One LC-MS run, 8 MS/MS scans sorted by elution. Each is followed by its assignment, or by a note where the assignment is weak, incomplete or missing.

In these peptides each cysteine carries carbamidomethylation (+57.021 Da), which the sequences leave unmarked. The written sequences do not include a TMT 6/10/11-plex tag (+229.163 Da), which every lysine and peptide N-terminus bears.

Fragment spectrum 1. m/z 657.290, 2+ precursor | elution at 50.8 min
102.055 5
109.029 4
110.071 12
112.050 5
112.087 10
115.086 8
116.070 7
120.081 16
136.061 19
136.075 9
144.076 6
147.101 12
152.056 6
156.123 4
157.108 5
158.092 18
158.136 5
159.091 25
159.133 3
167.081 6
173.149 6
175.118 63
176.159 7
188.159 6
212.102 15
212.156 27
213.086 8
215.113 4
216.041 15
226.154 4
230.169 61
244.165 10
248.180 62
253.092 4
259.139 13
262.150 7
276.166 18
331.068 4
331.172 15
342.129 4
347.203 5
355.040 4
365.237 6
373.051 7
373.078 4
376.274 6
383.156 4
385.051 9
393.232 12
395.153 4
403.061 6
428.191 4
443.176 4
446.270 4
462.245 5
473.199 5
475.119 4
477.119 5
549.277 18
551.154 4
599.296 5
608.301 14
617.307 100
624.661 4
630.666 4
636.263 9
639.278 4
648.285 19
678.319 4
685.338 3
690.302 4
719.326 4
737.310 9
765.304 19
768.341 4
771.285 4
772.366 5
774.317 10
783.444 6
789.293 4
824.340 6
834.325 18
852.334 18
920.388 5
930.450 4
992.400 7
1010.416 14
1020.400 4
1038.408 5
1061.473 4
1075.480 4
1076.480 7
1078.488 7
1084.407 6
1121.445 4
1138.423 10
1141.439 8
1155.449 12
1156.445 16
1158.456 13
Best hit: Y[Phospho]YESWTR, probability 60%; alternatively YY[Phospho]ESWTR, probability 40%
Same sequence; the site is what is uncertain.
Observed mass: 1312.565 Da
Peak labels (best match): 175.118 y_1 | 276.166 y_2 | 462.245 y_3 | 549.277 y_4 | 678.319 y_5 | 473.199 b_1 | 636.263 b_2 | 765.304 b_3 | 852.334 b_4 | 1038.408 b_5 | 157.108 y_1-H2O | 158.092 y_1-NH3 | 259.139 y_2-NH3 | 834.325 b_4-H2O | 1020.400 b_5-H2O | 1121.445 b_6-H2O | 737.310 a_3 | 824.340 a_4 | 1010.416 a_5 | 608.301 prec-H3PO4++ | 648.285 prec-H2O++ | 102.055 E immonium | 112.087 R-NH3 immonium | 136.075 Y immonium | 159.091 W immonium | 216.041 Y(ph) immonium | 230.169 intact tag

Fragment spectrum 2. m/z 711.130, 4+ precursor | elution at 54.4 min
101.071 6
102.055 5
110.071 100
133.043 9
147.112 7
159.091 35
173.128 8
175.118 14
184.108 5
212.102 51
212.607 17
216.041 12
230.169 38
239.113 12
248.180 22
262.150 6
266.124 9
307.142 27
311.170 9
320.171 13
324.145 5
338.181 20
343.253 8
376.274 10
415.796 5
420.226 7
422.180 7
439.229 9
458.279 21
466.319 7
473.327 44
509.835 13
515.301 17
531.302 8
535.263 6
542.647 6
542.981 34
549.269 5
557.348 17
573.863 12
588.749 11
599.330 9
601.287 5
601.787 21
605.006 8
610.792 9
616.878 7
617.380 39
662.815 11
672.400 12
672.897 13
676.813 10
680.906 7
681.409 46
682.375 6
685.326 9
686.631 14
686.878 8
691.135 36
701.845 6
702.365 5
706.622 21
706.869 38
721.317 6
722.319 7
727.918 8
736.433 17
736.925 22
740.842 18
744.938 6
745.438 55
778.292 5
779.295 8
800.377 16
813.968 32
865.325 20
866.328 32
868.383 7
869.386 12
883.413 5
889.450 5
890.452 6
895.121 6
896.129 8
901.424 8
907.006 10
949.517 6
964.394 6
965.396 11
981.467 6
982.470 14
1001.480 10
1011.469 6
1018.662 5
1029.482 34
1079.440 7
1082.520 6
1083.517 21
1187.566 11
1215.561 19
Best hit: LDVY[Phospho]TQWHQQSQSTKPK, probability 99%
Observed mass: 2840.491 Da | Residues the ladder does not order: none
Peak labels: 376.274 y_1 | 473.327 y_2 | 415.796 y_3++ | 466.319 y_4++ | 1018.662 y_5 | 509.835 y_5++ | 573.863 y_6++ | 617.380 y_7++ | 681.409 y_8++ | 745.438 y_9++ | 813.968 y_10++ | 542.981 y_10+++ | 907.006 y_11++ | 605.006 y_11+++ | 343.253 b_1 | 458.279 b_2 | 557.348 b_3 | 800.377 b_4 | 901.424 b_5 | 1029.482 b_6 | 1215.561 b_7 | 676.813 b_8++ | 740.842 b_9++ | 672.400 y_8-H2O++ | 672.897 y_8-NH3++ | 736.433 y_9-H2O++ | 736.925 y_9-NH3++ | 883.413 b_5-H2O | 1011.469 b_6-H2O | 1001.480 a_6 | 1187.566 a_7 | 686.631 prec-H3PO4++++ | 706.622 prec-H2O++++ | 706.869 prec-NH3++++ | 266.124 internal-HQ | 324.145 internal-WH | 101.071 Q immonium | 110.071 H immonium | 159.091 W immonium | 216.041 Y(ph) immonium | 230.169 intact tag | 686.878 prec-H3PO4++++ 13C

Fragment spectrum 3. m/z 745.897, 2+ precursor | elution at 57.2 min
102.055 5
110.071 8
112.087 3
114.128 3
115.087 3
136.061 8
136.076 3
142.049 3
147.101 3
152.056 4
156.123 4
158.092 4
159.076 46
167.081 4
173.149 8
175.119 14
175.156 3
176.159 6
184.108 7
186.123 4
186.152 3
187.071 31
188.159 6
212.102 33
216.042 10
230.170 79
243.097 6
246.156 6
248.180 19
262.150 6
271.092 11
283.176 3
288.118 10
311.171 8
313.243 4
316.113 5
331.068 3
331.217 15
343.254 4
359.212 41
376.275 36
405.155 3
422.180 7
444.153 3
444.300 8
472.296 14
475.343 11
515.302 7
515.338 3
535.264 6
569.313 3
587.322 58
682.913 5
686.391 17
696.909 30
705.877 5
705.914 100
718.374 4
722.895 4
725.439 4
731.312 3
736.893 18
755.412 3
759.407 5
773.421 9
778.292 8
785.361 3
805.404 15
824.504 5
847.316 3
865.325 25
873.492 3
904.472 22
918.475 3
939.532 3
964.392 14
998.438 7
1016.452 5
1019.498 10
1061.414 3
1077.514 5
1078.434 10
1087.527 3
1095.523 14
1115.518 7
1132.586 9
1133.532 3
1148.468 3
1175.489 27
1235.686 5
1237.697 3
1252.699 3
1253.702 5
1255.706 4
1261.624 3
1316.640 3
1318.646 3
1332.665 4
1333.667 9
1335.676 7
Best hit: EIDVSY[Phospho]VK, probability 99%
Observed mass: 1489.779 Da | Residues the ladder does not order: none
Peak labels: 376.275 y_1 | 475.343 y_2 | 718.374 y_3 | 805.404 y_4 | 904.472 y_5 | 1019.498 y_6 | 1132.586 y_7 | 359.212 b_1 | 472.296 b_2 | 587.322 b_3 | 686.391 b_4 | 773.421 b_5 | 1016.452 b_6 | 1115.518 b_7 | 569.313 b_3-H2O | 755.412 b_5-H2O | 998.438 b_6-H2O | 331.217 a_1 | 444.300 a_2 | 1087.527 a_7 | 696.909 prec-H3PO4++ | 736.893 prec-H2O++ | 102.055 E immonium | 136.076 Y immonium | 216.042 Y(ph) immonium | 230.170 intact tag

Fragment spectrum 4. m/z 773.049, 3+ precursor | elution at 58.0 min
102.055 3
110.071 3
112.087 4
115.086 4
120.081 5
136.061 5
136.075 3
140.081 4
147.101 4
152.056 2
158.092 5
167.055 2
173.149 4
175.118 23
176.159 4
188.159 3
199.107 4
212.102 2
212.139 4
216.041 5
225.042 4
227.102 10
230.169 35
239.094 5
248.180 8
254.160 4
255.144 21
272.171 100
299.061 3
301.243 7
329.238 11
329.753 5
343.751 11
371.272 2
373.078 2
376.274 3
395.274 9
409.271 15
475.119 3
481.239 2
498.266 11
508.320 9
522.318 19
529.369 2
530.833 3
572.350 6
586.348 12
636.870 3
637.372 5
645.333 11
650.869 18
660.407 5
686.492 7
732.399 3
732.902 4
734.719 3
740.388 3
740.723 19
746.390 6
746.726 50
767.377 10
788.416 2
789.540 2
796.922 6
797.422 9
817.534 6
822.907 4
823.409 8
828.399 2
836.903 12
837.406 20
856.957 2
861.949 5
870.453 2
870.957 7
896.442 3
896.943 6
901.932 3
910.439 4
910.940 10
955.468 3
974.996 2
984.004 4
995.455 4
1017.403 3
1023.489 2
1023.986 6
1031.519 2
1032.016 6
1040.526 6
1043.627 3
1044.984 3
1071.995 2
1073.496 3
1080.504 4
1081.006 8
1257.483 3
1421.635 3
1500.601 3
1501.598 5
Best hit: VKMPEQEY[Phospho]EFPEPR, probability 99%
Observed mass: 2316.125 Da | Residues the ladder does not order: P4-E5, Y8-E9, P11-E12
Peak labels: 175.118 y_1 | 272.171 y_2 | 498.266 y_4 | 645.333 y_5 | 1017.403 y_7 | 1500.601 y_11 | 329.238 b_1 | 686.492 b_2 | 343.751 b_2++ | 817.534 b_3 | 409.271 b_3++ | 1043.627 b_5 | 522.318 b_5++ | 586.348 b_6++ | 650.869 b_7++ | 836.903 b_9++ | 910.439 b_10++ | 1023.489 b_12++ | 158.092 y_1-NH3 | 254.160 y_2-H2O | 255.144 y_2-NH3 | 481.239 y_4-NH3 | 1257.483 y_9-NH3 | 828.399 b_9-NH3++ | 901.932 b_10-NH3++ | 301.243 a_1 | 789.540 a_3 | 740.388 prec-H3PO4+++ | 767.377 prec-NH3+++ | 199.107 internal-PE-CO | 227.102 internal-PE | 373.078 internal-EY[Phospho] | 102.055 E immonium | 112.087 R-NH3 immonium | 120.081 F immonium | 136.075 Y immonium | 216.041 Y(ph) immonium | 230.169 intact tag | 837.406 b_9++ 13C

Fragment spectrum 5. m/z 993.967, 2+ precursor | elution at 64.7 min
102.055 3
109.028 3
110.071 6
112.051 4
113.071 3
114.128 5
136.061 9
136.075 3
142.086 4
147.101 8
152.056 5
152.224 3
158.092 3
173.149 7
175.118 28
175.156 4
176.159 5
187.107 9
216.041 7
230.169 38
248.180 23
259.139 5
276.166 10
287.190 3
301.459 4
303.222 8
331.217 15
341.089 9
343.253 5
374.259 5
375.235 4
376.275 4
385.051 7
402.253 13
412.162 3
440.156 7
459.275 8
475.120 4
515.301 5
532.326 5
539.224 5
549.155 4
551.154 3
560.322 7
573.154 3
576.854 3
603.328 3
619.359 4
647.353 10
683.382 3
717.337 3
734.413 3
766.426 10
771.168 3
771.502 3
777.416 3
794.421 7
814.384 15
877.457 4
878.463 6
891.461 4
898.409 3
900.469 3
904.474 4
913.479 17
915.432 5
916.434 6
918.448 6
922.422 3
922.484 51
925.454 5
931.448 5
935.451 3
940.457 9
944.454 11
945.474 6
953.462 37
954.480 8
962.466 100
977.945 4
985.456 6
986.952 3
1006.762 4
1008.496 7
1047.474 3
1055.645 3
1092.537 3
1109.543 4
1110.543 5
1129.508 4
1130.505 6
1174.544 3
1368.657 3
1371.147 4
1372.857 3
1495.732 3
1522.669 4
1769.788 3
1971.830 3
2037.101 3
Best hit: TAGTSFMM[Oxidation]TPY[Phospho]VVTR, probability 85%; alternatively TAGTSFM[Oxidation]MTPY[Phospho]VVTR, probability 10%
Same sequence; the site is what is uncertain.
Observed mass: 1985.919 Da | Residues the ladder does not order: Y11-V12
Peak labels (best match): 175.118 y_1 | 276.166 y_2 | 375.235 y_3 | 717.337 y_5 | 814.384 y_6 | 915.432 y_7 | 331.217 b_1 | 402.253 b_2 | 459.275 b_3 | 560.322 b_4 | 647.353 b_5 | 794.421 b_6 | 925.454 b_7 | 158.092 y_1-NH3 | 259.139 y_2-NH3 | 898.409 y_7-NH3 | 1129.508 y_9-CH4SO | 1008.496 b_8-CH4SO | 1109.543 b_9-CH4SO | 303.222 a_1 | 374.259 a_2 | 532.326 a_4 | 619.359 a_5 | 766.426 a_6 | 985.456 prec-NH3++ | 440.156 internal-PY[Phospho]V | 539.224 internal-PY[Phospho]VV | 136.075 Y immonium | 216.041 Y(ph) immonium | 230.169 intact tag | 1110.543 b_9-CH4SO 13C

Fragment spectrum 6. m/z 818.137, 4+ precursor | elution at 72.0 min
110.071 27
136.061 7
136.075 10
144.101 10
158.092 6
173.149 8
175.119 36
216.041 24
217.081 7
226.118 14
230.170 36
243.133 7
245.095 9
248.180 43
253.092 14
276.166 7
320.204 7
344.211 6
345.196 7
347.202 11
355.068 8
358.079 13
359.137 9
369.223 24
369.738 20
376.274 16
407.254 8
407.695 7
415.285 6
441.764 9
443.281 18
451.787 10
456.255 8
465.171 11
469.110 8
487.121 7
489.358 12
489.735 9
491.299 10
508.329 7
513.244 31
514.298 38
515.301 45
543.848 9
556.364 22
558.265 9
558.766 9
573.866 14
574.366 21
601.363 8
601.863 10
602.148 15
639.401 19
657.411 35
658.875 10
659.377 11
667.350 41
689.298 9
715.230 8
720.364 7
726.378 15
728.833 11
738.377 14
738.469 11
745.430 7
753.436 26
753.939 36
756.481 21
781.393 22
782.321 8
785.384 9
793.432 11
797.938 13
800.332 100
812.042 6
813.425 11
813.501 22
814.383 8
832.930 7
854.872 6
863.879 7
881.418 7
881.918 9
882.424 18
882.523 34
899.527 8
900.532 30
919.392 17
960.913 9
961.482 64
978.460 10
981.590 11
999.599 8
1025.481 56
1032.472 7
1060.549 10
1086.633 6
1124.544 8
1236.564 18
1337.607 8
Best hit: NVLTVGSVSSEELDENY[Phospho]VPM[Oxidation]NPNSPPR, probability 85%; alternatively NVLTVGSVSS[Phospho]EELDENYVPM[Oxidation]NPNSPPR, probability 15%
Same sequence; the site is what is uncertain.
Observed mass: 3268.519 Da | Residues the ladder does not order: S10-Y17, P19-M20, P22-N23
Peak labels (best match): 175.119 y_1 | 369.223 y_3 | 456.255 y_4 | 667.350 y_6 | 781.393 y_7 | 1025.481 y_9 | 513.244 y_9++ | 1124.544 y_10 | 344.211 b_1 | 443.281 b_2 | 556.364 b_3 | 657.411 b_4 | 756.481 b_5 | 813.501 b_6 | 900.532 b_7 | 999.599 b_8 | 1086.633 b_9 | 158.092 y_1-NH3 | 961.482 y_9-CH4SO | 1060.549 y_10-CH4SO | 639.401 b_4-H2O | 738.469 b_5-H2O | 882.523 b_7-H2O | 981.590 b_8-H2O | 415.285 a_2 | 359.137 internal-PM[Oxidation]N | 469.110 internal-ENY[Phospho]-H2O | 487.121 internal-ENY[Phospho] | 602.148 internal-DENY[Phospho] | 136.075 Y immonium | 216.041 Y(ph) immonium | 230.170 intact tag

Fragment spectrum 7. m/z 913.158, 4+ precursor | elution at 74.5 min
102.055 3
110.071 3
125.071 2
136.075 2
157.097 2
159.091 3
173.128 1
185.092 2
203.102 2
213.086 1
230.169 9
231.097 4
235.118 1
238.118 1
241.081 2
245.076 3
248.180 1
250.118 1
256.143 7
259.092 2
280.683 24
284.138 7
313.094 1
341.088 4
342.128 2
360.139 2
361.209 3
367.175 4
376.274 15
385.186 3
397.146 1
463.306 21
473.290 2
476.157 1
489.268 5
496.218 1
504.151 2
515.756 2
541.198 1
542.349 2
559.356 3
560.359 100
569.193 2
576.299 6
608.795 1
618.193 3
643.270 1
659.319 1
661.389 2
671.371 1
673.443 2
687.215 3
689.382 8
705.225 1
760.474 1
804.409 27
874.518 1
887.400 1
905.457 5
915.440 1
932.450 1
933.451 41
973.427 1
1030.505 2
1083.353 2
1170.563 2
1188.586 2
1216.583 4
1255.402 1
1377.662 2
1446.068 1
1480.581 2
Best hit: MQSLDEPWTEEEGDGSDHPYY[Phospho]NSIPSK, probability 50%; alternatively MQSLDEPWTEEEGDGSDHPY[Phospho]YNSIPSK, probability 45%
Same sequence; the site is what is uncertain.
Observed mass: 3648.603 Da
Peak labels (best match): 376.274 y_1 | 463.306 y_2 | 560.359 y_3 | 280.683 y_3++ | 673.443 y_4 | 760.474 y_5 | 874.518 y_6 | 1377.662 y_9 | 887.400 y_13++ | 973.427 y_15++ | 361.209 b_1 | 489.268 b_2 | 576.299 b_3 | 689.382 b_4 | 804.409 b_5 | 933.451 b_6 | 1030.505 b_7 | 1216.583 b_8 | 542.349 y_3-H2O | 671.371 b_4-H2O | 915.440 b_6-H2O | 1480.581 b_23-NH3++ | 661.389 a_4 | 905.457 a_6 | 1188.586 a_8 | 157.097 internal-PS-CO | 185.092 internal-PS | 203.102 internal-TE-CO | 213.086 internal-TE-H2O | 231.097 internal-TE | 235.118 internal-HP | 241.081 internal-EE-H2O | 245.076 internal-DE | 256.143 internal-PW-CO | 259.092 internal-EE | 284.138 internal-PW | 342.128 internal-DEP | 360.139 internal-TEE | 367.175 internal-PWT-H2O | 385.186 internal-PWT | 397.146 internal-GSDH | 504.151 internal-PYY[Phospho] | 618.193 internal-PYY[Phospho]N | 643.270 internal-PWTEE | 705.225 internal-PYY[Phospho]NS | 102.055 E immonium | 110.071 H immonium | 136.075 Y immonium | 159.091 W immonium | 230.169 intact tag

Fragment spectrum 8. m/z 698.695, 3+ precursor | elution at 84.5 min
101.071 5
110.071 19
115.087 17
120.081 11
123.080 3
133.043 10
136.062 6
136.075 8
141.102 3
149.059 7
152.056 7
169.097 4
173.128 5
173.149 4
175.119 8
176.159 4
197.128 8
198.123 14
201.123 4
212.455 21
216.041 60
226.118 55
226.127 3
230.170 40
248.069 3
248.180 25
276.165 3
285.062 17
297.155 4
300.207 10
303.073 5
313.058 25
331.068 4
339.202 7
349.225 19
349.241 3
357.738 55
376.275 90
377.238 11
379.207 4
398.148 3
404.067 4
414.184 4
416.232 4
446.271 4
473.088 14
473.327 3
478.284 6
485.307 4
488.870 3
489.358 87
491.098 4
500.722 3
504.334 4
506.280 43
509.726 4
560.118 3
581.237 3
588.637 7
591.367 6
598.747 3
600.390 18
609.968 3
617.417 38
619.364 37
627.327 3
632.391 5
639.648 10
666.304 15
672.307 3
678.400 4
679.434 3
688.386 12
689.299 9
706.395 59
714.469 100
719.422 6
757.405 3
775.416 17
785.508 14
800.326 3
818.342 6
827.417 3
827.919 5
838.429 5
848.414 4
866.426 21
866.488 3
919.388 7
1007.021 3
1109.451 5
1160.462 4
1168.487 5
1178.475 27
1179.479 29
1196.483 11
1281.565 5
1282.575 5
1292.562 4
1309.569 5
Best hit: FELSCY[Phospho]SLAPQIK, probability 99%
Observed mass: 2093.063 Da | Residues the ladder does not order: none
Peak labels: 376.275 y_1 | 489.358 y_2 | 617.417 y_3 | 714.469 y_4 | 357.738 y_4++ | 785.508 y_5 | 377.238 b_1 | 506.280 b_2 | 619.364 b_3 | 706.395 b_4 | 866.426 b_5 | 1109.451 b_6 | 1196.483 b_7 | 1309.569 b_8 | 600.390 y_3-NH3 | 349.225 y_4-NH3++ | 688.386 b_4-H2O | 848.414 b_5-H2O | 1178.475 b_7-H2O | 349.241 a_1 | 478.284 a_2 | 591.367 a_3 | 678.400 a_4 | 838.429 a_5 | 1168.487 a_7 | 141.102 internal-AP-CO | 169.097 internal-AP | 173.128 internal-LS-CO | 198.123 internal-PQ-CO | 201.123 internal-LS | 226.118 internal-PQ | 248.069 internal-SC | 297.155 internal-APQ | 303.073 internal-Y[Phospho]S-CO | 313.058 internal-Y[Phospho]S-H2O | 331.068 internal-Y[Phospho]S | 339.202 internal-PQI | 404.067 internal-CY[Phospho] | 473.088 internal-SCY[Phospho]-H2O | 491.098 internal-SCY[Phospho] | 101.071 Q immonium | 120.081 F immonium | 133.043 C(cam) immonium | 136.075 Y immonium | 216.041 Y(ph) immonium | 230.170 intact tag | 1179.479 b_7-H2O 13C

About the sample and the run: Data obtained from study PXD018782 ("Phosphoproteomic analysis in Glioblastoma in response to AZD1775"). Sample species: Homo sapiens. Experimental condition: strain: patient-derived xenograft line GBM12; material: glioblastoma xenograft tumour tissue; health: glioblastoma; method: TMT10plex labelling. Cleaved with trypsin. Fragmentation was done with HCD.